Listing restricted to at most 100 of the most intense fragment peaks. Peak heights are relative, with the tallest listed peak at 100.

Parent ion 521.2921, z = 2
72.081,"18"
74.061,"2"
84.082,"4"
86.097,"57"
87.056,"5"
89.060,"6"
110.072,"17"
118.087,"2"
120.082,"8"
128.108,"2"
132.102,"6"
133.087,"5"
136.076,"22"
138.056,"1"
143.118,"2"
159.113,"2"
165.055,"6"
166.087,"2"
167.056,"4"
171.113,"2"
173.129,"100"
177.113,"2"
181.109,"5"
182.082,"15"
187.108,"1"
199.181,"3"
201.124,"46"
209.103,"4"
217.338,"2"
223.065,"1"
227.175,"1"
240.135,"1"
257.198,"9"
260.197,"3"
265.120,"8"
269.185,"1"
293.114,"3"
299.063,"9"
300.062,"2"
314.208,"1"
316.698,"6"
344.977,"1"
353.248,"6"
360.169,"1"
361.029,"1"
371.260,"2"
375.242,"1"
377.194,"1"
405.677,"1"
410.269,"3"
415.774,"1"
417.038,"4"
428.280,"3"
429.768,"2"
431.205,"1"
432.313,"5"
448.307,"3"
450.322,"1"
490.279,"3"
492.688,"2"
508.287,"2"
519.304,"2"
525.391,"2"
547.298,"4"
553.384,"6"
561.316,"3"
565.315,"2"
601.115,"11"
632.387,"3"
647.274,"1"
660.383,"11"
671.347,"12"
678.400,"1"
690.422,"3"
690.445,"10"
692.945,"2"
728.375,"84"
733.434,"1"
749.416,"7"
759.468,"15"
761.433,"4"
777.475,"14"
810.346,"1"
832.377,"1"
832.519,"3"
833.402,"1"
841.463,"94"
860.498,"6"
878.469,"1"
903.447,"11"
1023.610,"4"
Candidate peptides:
#1 SLLGYRAVY: 99%
Theoretical neutral mass: 1040.5655 Da
Intensity explained: 62%
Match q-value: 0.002
Source protein: Serine incorporator 2 (SERINC2, Q96SA4)
Position in protein: 90-98
Protein's organism: Homo sapiens
Neutral mass: 1040.570 Da
Stretches of unproven order: S1-L2, R6-A7
Peak identities:
182.082,y1
508.287,y4
671.347,y5
728.375,y6
841.463,y7
201.124,b2
314.208,b3
761.433,b7
860.498,b8
490.279,y4-H2O
173.129,a2
733.434,a7
143.118,internal-LG-CO
171.113,internal-LG
199.181,internal-LL-CO
227.175,internal-LL
377.194,internal-GYR
72.081,V immonium
86.097,L/I immonium
136.076,Y immonium

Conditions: Derived from Homo sapiens. Conditions of this sample: extract: MHC class I immunoprecipitated peptides. Peptides analyzed as is, no protease digest. Instrument: orbitrap.